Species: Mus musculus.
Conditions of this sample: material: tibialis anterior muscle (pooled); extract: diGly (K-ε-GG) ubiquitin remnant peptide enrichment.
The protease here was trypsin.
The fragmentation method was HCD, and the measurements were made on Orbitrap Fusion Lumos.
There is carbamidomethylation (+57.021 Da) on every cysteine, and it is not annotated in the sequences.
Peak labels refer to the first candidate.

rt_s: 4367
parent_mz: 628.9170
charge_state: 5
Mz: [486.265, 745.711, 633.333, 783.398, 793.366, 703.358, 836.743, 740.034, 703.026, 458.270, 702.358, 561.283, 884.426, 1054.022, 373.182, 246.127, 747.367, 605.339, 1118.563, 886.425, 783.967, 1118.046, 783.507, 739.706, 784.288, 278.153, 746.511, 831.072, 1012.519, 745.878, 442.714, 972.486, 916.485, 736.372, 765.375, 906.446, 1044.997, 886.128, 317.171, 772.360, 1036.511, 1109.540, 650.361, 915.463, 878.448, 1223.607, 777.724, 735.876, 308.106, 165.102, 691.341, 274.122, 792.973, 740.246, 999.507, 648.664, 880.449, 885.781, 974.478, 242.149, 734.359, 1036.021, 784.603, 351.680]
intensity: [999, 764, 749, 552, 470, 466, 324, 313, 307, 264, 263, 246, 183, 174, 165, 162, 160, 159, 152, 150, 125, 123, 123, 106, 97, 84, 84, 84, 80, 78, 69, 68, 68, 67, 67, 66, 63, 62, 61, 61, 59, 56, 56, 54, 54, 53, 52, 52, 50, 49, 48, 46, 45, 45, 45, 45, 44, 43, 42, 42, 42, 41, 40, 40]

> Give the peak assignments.
278.153 y2 +MK; 561.283 y4 +PW; 747.367 y5 +W; 884.426 y6 +H; 442.714 y6^2; 1012.519 y7 +K; 915.463 y14^2; 972.486 y15^2 +N; 648.664 y15^3; 1054.022 y16^2 +Y; 703.026 y16^3; 1118.046 y17^2 +Q; 745.711 y17^3; 783.398 y18^3 +I; 836.743 y19^3 +C; 885.781 y20^3 +F; 373.182 b3 +RES; 486.265 b4 +I; 633.333 b5 +F; 317.171 b5^2; 793.366 b6 +C; 906.446 b7 +I; 1109.540 y17-17^2; 458.270 a4; 605.339 a5; 878.448 a7; 242.149 internal IQ; 246.127 internal CI-28; 274.122 internal CI; 308.106 internal FC; 703.358 y16^3 isotope

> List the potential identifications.
RESIFCIQYNVRAFMNVKHWPWMK (0.99)

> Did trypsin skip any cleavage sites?
The sequence shows 3: after R1, R12 and K18.

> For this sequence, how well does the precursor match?
Calculated m/z 628.9165 implies an error of +0.9 ppm.

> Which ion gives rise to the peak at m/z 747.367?
Identity of m/z 747.367: y5 - the last 5 residues (WPWMK), charge 1+.

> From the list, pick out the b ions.
b3, b4, b5, b6 and b7.